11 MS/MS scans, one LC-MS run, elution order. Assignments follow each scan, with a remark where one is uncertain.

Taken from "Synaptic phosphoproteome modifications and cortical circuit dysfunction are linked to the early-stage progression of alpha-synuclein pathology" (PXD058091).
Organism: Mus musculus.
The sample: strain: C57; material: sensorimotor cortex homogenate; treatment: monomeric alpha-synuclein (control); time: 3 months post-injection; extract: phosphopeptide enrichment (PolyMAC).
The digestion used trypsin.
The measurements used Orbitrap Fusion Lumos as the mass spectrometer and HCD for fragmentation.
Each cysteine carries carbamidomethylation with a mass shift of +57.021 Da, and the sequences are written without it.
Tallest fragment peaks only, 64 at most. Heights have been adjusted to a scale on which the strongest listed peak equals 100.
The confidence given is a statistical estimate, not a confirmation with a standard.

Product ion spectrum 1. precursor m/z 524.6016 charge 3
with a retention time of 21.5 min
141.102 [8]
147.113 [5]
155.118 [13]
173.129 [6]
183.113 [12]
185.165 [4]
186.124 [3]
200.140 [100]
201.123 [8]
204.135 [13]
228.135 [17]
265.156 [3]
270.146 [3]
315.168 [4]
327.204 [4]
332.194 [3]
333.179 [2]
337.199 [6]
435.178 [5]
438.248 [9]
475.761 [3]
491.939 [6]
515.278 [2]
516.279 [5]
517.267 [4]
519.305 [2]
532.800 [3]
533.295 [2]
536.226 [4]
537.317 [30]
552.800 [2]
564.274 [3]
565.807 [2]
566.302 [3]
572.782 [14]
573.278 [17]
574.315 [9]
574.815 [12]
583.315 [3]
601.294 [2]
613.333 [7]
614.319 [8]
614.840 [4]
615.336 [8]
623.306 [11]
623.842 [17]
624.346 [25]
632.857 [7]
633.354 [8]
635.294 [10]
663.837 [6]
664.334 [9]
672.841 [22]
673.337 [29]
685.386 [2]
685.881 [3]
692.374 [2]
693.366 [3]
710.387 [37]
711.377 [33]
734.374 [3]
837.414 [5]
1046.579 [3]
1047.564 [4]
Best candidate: NIVT[Phospho]PRTPPPSQGK, probability 0.65; NIVTPRT[Phospho]PPPSQGK, probability 0.30
Localization is not certain.
Fragment assignments (top candidate): 147.113 is y1, 204.135 is y2, 332.194 is y3, 516.279 is y5, 613.333 is y6, 710.387 is y7, 532.800 is y10^2, 623.306 is y11^2, 672.841 is y12^2, 228.135 is b2, 327.204 is b3, 186.124 is y2-18, 315.168 is y3-17, 692.374 is y7-18, 693.366 is y7-17, 475.761 is y9-17^2, 1046.579 is y10-18, 1047.564 is y10-17, 574.315 is y11-98^2, 663.837 is y12-18^2, 200.140 is a2, 435.178 is int T[Phospho]PR, 536.226 is int T[Phospho]PRT, 574.815 is y11-98^2 iso1, 664.334 is y12-18^2 iso1, 673.337 is y12^2 iso1

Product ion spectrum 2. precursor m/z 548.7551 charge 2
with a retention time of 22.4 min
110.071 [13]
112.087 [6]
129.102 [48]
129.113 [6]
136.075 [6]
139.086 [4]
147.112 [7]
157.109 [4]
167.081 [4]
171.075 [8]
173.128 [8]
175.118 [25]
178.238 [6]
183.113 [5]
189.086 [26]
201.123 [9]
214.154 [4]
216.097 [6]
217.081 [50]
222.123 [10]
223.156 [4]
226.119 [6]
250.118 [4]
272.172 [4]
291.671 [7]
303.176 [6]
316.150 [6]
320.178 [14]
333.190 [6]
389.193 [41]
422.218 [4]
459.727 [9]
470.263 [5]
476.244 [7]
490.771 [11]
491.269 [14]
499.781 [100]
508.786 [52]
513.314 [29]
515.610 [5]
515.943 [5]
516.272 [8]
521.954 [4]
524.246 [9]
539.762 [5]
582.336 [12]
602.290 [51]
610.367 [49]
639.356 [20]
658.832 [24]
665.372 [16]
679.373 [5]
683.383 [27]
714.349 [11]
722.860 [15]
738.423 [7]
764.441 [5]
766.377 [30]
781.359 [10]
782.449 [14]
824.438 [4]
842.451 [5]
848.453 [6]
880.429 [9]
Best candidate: SEVTS[Phospho]PIQR, probability 0.95
Fragment assignments: 175.118 is y1, 303.176 is y2, 513.314 is y4, 781.359 is y6, 880.429 is y7, 217.081 is b2, 316.150 is b3, 157.109 is y1-18, 582.336 is y5-98, 291.671 is y5-98^2, 683.383 is y6-98, 782.449 is y7-98, 189.086 is a2, 112.087 is imm R-17, 129.113 is imm R

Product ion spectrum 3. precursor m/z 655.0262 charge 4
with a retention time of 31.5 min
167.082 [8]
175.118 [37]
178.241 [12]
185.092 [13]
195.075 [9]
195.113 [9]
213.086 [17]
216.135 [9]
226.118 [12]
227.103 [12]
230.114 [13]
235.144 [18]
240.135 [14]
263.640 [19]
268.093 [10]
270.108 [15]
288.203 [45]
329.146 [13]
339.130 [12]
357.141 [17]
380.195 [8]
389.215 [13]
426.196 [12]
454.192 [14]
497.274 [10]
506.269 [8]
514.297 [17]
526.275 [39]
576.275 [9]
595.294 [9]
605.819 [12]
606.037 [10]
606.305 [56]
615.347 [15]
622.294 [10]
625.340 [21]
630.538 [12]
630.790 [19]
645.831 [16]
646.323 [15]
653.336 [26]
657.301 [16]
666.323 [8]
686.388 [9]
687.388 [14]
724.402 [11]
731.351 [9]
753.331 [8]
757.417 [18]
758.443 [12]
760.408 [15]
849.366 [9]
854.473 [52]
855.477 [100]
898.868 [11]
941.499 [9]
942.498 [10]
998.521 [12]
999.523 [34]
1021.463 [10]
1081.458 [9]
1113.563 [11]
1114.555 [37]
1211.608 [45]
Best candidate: TQELRS[Phospho]AKDS[Phospho]DDEEEVVHVDR, probability 0.90
Fragment assignments: 175.118 is y1, 389.215 is y3, 195.113 is y3^2, 526.275 is y4, 263.640 is y4^2, 625.340 is y5, 724.402 is y6, 230.114 is b2, 213.086 is b2-17, 849.366 is b7-17, 506.269 is b9-98^2, 630.538 is precursor-98^4, 630.790 is precursor-98^4 iso1

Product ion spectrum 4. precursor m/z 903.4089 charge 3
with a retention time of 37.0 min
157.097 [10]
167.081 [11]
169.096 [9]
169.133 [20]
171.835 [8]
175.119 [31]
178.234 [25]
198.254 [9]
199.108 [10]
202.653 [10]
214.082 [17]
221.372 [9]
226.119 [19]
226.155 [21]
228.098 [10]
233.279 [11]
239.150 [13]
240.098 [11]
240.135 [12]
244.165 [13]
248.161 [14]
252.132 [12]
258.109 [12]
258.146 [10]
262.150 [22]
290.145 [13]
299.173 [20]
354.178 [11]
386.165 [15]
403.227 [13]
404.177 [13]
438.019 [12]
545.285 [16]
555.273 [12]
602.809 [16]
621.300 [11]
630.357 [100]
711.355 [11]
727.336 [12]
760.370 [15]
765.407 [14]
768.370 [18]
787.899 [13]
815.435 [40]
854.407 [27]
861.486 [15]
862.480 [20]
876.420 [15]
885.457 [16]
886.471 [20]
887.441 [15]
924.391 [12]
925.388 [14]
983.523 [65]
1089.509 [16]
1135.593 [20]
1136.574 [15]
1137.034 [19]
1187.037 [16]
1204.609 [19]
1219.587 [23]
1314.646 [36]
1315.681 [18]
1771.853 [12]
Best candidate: SSGATPVSGPPPPSAS[Phospho]ST[Phospho]PAGQPTAVSR, probability 0.20; SSGATPVSGPPPPSASS[Phospho]T[Phospho]PAGQPTAVSR, probability 0.15; SSGATPVSGPPPPSAS[Phospho]S[Phospho]TPAGQPTAVSR, probability 0.10; SSGATPVSGPPPPS[Phospho]ASST[Phospho]PAGQPTAVSR, probability 0.10; other, probability 0.45
Localization is not certain.
Fragment assignments (top candidate): 175.119 is y1, 262.150 is y2, 630.357 is y6, 815.435 is y8, 886.471 is y9, 983.523 is y10, 404.177 is b5, 1219.587 is b14, 925.388 is y18-18^2, 214.082 is b3-18, 386.165 is b5-18, 226.119 is int PAG, 240.135 is int AVS-18, 252.132 is int GPP, 258.146 is int AVS, 354.178 is int PAGQ

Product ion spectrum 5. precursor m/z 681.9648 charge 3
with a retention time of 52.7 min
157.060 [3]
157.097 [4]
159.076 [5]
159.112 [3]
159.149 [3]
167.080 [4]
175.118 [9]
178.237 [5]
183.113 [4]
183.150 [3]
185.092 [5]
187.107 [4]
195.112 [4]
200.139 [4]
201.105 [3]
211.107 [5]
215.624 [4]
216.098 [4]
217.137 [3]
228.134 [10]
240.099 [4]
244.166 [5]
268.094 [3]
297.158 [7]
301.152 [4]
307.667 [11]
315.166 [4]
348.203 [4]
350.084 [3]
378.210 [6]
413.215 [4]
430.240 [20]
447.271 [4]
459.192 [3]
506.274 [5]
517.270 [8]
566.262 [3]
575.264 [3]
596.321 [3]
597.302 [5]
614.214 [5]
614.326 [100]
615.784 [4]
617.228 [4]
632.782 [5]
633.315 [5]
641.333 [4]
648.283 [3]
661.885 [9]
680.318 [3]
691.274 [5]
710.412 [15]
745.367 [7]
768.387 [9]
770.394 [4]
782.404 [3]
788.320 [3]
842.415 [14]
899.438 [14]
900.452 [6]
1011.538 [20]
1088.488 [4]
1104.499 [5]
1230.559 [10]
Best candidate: INSVSSQFS[Phospho]DGPMPSPSAR, probability 0.95
Fragment assignments: 175.118 is y1, 430.240 is y4, 215.624 is y4^2, 517.270 is y5, 614.326 is y6, 307.667 is y6^2, 745.367 is y7, 842.415 is y8, 899.438 is y9, 228.134 is b2, 315.166 is b3, 413.215 is y4-17, 596.321 is y6-18, 597.302 is y6-17, 1230.559 is y12-98, 615.784 is y12-98^2, 211.107 is b2-17, 297.158 is b3-18, 1104.499 is b11-98, 200.139 is a2, 157.097 is int PS-28, 159.076 is int SA, 159.112 is int SV-28, 167.080 is int PS-18, 185.092 is int PS, 187.107 is int SV, 216.098 is int SQ, 301.152 is int NSV

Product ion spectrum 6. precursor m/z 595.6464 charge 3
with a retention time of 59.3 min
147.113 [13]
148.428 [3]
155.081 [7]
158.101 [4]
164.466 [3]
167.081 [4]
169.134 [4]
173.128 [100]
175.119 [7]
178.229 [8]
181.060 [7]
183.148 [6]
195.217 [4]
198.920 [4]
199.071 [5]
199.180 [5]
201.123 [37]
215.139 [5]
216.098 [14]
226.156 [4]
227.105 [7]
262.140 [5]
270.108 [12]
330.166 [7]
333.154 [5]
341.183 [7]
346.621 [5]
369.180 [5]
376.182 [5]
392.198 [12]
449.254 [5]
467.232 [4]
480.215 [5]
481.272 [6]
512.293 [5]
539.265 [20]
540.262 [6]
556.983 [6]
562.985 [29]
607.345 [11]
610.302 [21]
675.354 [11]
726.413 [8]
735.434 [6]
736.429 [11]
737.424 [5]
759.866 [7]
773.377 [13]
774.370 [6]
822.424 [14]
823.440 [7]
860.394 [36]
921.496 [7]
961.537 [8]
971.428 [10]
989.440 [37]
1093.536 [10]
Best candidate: SQSLKS[Phospho]IPEKFVVDK, probability 0.55; SQS[Phospho]LKSIPEKFVVDK, probability 0.35
Localization is not certain.
Fragment assignments (top candidate): 147.113 is y1, 262.140 is y2, 607.345 is y5, 735.434 is y6, 961.537 is y8, 481.272 is y8^2, 216.098 is b2, 736.429 is y13-98^2, 199.071 is b2-17, 726.413 is b7-98, 562.985 is precursor-98^3

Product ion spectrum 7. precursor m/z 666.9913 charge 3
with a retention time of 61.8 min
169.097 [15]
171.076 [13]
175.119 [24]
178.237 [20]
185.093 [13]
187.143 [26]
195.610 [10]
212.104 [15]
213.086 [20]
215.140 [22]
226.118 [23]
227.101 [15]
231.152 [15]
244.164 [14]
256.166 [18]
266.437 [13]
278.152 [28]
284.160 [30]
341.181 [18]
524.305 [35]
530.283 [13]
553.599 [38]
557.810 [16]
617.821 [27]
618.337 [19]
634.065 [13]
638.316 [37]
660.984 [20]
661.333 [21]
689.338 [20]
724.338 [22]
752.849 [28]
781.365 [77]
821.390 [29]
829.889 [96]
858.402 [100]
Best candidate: [Acetyl]-AGLGPGGGDSEGGPRPLFCR, probability 0.90
Fragment assignments: 175.119 is y1, 530.283 is y9^2, 638.316 is y11^2, 752.849 is y14^2, 781.365 is y15^2, 829.889 is y16^2, 858.402 is y17^2, 171.076 is b2, 284.160 is b3, 341.181 is b4, 256.166 is a3, 660.984 is precursor-18^3, 212.104 is int GPG

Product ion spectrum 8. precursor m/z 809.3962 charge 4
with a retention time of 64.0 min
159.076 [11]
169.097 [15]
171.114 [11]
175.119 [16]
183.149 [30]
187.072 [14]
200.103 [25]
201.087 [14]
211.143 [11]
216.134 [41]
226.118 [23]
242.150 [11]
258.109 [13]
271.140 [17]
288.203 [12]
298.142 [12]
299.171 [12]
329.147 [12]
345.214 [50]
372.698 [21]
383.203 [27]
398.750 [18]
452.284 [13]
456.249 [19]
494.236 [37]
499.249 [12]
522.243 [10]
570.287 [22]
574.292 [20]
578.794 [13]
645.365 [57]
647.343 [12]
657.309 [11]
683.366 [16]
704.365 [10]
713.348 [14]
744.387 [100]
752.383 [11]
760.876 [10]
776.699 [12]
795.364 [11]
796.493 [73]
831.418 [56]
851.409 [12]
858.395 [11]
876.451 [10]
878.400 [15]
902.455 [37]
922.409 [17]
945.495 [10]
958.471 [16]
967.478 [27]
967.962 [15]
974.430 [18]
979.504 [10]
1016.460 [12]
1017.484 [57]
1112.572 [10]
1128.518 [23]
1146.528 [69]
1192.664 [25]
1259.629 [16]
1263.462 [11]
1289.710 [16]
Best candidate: GAAAADLLSSS[Phospho]PESQHGGTQPPGGGQPLLQPTK, probability 0.50; GAAAADLLSSSPES[Phospho]QHGGTQPPGGGQPLLQPTK, probability 0.10; GAAAADLLSS[Phospho]SPESQHGGTQPPGGGQPLLQPTK, probability 0.10; GAAAADLLS[Phospho]SSPESQHGGTQPPGGGQPLLQPTK, probability 0.10; other, probability 0.20
Localization is not certain.
Fragment assignments (top candidate): 345.214 is y3, 796.493 is y7, 398.750 is y7^2, 1192.664 is y12, 1289.710 is y13, 645.365 is y13^2, 200.103 is b3, 271.140 is b4, 570.287 is b7, 683.366 is b8, 456.249 is y4-17, 752.383 is b9-18, 258.109 is int AAD, 329.147 is int AAAD, 452.284 is int QPLL, 494.236 is int PPGGGQ

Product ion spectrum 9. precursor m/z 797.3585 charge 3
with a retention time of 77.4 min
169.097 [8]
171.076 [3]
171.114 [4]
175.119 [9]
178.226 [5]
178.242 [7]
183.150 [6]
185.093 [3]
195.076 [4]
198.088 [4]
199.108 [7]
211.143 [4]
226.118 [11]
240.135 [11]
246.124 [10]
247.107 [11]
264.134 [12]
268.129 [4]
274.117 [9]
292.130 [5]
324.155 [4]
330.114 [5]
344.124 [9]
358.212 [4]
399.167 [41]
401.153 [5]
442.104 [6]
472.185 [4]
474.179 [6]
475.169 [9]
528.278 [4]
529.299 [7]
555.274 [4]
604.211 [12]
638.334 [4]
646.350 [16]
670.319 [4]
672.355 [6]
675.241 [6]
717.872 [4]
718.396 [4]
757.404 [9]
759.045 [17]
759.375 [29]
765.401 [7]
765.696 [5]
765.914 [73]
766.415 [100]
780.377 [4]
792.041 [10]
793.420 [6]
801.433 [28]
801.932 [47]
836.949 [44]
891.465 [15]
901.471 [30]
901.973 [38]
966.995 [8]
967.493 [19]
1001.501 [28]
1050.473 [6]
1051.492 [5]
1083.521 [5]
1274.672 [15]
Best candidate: [Gln->pyro-Glu]-QYS[Phospho]M[Oxidation]EAAPAAPFRPSQGFLSR, probability 0.65; [Gln->pyro-Glu]-QY[Phospho]SM[Oxidation]EAAPAAPFRPSQGFLSR, probability 0.25
Localization is not certain.
Fragment assignments (top candidate): 175.119 is y1, 891.465 is y8, 646.350 is y11^2, 765.914 is y14^2, 801.433 is y15^2, 836.949 is y16^2, 901.471 is y17^2, 442.104 is b3, 358.212 is y3-17, 1274.672 is y11-17, 757.404 is y14-17^2, 344.124 is b3-98, 247.107 is a2, 240.135 is int AAP, 766.415 is y14^2 iso1, 801.932 is y15^2 iso1, 901.973 is y17^2 iso1

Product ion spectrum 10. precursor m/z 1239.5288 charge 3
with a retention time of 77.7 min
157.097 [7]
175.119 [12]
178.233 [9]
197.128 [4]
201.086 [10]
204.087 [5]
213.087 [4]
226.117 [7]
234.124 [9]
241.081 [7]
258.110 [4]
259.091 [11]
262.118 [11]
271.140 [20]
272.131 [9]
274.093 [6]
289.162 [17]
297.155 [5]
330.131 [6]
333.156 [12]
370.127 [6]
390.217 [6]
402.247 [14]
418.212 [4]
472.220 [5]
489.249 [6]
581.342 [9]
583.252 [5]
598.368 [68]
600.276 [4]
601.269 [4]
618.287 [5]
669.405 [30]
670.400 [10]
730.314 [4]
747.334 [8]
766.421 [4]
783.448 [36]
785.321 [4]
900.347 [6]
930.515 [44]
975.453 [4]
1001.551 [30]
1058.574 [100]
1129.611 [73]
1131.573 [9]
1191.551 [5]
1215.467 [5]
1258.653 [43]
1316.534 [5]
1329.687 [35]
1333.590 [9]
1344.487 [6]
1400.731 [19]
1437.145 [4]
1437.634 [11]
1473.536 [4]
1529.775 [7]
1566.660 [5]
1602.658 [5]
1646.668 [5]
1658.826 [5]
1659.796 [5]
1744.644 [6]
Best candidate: GVNFAEEPMRSDS[Phospho]ENGEEEEAAEAGAFNAPVINR, probability 0.85; GVNFAEEPMRS[Phospho]DSENGEEEEAAEAGAFNAPVINR, probability 0.10
Localization is not certain.
Fragment assignments (top candidate): 175.119 is y1, 289.162 is y2, 402.247 is y3, 598.368 is y5, 669.405 is y6, 783.448 is y7, 930.515 is y8, 1001.551 is y9, 1058.574 is y10, 1129.611 is y11, 1258.653 is y12, 1329.687 is y13, 1400.731 is y14, 1529.775 is y15, 1658.826 is y16, 157.097 is b2, 271.140 is b3, 418.212 is b4, 489.249 is b5, 618.287 is b6, 747.334 is b7, 1333.590 is b12, 272.131 is y2-17, 581.342 is y5-17, 766.421 is y7-17, 472.220 is b5-17, 600.276 is b6-18, 601.269 is b6-17, 730.314 is b7-17, 197.128 is int PV, 201.086 is int AE, 234.124 is int NF-28, 241.081 is int EE-18, 258.110 is int EAG, 259.091 is int EE, 262.118 is int NF, 330.131 is int AEE, 333.156 is int NFA

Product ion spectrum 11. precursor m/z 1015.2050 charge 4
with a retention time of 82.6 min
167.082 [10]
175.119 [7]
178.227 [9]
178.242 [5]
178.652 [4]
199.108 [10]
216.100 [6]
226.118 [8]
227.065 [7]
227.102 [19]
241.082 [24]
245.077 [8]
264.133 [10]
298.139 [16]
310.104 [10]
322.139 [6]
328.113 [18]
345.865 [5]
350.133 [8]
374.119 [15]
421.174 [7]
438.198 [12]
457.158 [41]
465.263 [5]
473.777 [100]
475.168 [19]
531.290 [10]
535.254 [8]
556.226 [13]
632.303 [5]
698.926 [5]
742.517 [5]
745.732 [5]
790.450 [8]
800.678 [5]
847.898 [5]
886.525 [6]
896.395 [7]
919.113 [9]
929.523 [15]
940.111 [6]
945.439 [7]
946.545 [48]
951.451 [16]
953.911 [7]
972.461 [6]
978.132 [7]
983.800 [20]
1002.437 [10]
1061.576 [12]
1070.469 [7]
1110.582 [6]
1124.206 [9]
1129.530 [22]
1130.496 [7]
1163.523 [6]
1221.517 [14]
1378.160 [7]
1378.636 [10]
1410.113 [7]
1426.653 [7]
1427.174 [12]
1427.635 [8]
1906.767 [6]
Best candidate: [Acetyl]-SEDTVPEAAS[Phospho]PPPSQGQHYFDRFSEDDPEYLRLR, probability 0.85; other, probability 0.15
Fragment assignments: 175.119 is y1, 946.545 is y7, 473.777 is y7^2, 1061.576 is y8, 531.290 is y8^2, 1129.530 is y17^2, 1378.160 is y22^2, 951.451 is y23^3, 983.800 is y24^3, 374.119 is b3, 475.168 is b4, 929.523 is y7-17, 465.263 is y7-17^2, 241.082 is b2-18, 457.158 is b4-18, 556.226 is b5-18, 199.108 is int PE-28, 216.100 is int SQ, 227.065 is int ED-18, 227.102 is int PE, 245.077 is int ED, 298.139 is int PEA, 328.113 is int DDP